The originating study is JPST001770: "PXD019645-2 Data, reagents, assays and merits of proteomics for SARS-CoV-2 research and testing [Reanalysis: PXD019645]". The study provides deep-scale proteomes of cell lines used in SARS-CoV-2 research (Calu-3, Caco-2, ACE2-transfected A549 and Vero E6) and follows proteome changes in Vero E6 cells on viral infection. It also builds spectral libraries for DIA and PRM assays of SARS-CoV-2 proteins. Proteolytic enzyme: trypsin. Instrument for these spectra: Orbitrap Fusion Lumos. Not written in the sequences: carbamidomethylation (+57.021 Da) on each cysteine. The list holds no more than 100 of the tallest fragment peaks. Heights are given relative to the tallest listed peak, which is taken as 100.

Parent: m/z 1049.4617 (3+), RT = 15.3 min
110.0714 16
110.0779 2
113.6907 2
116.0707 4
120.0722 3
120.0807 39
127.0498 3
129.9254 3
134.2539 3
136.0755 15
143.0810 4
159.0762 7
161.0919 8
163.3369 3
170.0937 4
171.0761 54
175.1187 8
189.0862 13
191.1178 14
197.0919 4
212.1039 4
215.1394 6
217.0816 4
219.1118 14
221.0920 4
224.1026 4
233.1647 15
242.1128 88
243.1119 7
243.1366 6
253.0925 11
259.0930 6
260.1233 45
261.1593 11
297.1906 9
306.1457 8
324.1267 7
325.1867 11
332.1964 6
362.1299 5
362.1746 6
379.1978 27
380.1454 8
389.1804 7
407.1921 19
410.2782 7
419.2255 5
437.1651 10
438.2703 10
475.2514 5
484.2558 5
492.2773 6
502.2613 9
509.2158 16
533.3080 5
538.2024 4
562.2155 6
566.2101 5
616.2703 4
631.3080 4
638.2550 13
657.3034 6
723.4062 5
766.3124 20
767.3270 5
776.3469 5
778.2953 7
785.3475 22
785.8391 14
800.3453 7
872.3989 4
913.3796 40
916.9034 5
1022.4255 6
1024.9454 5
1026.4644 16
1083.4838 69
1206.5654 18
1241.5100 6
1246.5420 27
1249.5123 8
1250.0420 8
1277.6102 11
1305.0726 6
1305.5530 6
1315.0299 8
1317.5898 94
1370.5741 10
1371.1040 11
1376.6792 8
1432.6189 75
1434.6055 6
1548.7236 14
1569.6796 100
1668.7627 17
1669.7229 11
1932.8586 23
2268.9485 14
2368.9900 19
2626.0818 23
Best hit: TSAFLEETGYDTYVHDAYGLFQECSSR - almost certain
Monoisotopic mass: 3145.3611 Da
Mass error: +0.7 ppm
Explained intensity: 75%
Backbone bonds with an ion: 18 of 26
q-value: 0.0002
Annotation: immonium H 110.0714; immonium F 120.0807; immonium Y 136.0755; internal SA 159.0762; a2 161.0919; b2-H2O 171.0761; y1 175.1187; b2 189.0862; internal AF-CO 191.1178; internal DT 217.0816; internal AF 219.1118; internal GY 221.0920; internal FL-CO 233.1647; b3-H2O 242.1128; internal HD 253.0925; internal EE 259.0930; b3 260.1233; internal FL 261.1593; internal SAF 306.1457; internal HDA 324.1267; internal AFL 332.1964; a4 379.1978; internal YDT 380.1454; b4-H2O 389.1804; b4 407.1921; internal SAFL 419.2255; internal TGYD 437.1651; b5-H2O 502.2613; y4 509.2158; b6-H2O 631.3080; y5 638.2550; y6 766.3124; y13-H2O^2 776.3469; y13^2 785.3475; y7 913.3796; y8 1026.4644; y9 1083.4838; y10 1246.5420; y21^2 1249.5123; y22-H2O^2 1305.0726; y22-NH3^2 1305.5530; y11 1317.5898; y23^2 1370.5741; y12 1432.6189; b25-NH3^2 1434.6055; y13 1569.6796; y14 1668.7627; y16 1932.8586; y20 2368.9900